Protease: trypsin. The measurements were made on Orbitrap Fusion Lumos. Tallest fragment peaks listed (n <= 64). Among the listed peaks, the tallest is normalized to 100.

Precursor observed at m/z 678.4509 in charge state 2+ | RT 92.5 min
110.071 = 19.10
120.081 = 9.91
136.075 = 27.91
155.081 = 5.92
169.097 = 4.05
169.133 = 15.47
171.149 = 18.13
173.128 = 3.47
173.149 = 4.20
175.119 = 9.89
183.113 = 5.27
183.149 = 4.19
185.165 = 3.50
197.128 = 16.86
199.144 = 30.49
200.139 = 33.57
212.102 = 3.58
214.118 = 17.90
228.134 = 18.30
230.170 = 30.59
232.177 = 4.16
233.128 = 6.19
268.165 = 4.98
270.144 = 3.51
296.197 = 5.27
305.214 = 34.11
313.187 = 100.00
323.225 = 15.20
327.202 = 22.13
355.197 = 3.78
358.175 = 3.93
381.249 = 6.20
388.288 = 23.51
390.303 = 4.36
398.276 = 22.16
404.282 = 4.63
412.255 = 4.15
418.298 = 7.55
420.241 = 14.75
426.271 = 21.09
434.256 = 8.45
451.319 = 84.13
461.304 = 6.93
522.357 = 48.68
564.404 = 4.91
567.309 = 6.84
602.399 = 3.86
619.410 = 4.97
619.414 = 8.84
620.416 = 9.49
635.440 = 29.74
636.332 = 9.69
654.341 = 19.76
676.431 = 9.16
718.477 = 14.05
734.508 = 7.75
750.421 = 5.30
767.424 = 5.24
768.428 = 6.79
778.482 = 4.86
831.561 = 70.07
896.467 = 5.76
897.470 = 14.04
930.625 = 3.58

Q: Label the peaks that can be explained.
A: 451.319 y1 | 522.357 y2 | 635.440 y3 | 734.508 y4 | 831.561 y5 | 930.625 y6 | 199.144 b2 | 313.187 b3 | 426.271 b4 | 171.149 a2 | 398.276 a4 | 169.133 internal VP-28 | 197.128 internal VP | 200.139 internal NI-28 | 214.118 internal VN | 228.134 internal NI | 296.197 internal VPV | 327.202 internal VNI | 381.249 internal PVIA | 305.214 whole tag

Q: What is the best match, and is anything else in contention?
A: {"VVNIVPVIAK(tmtpro)": "99%"}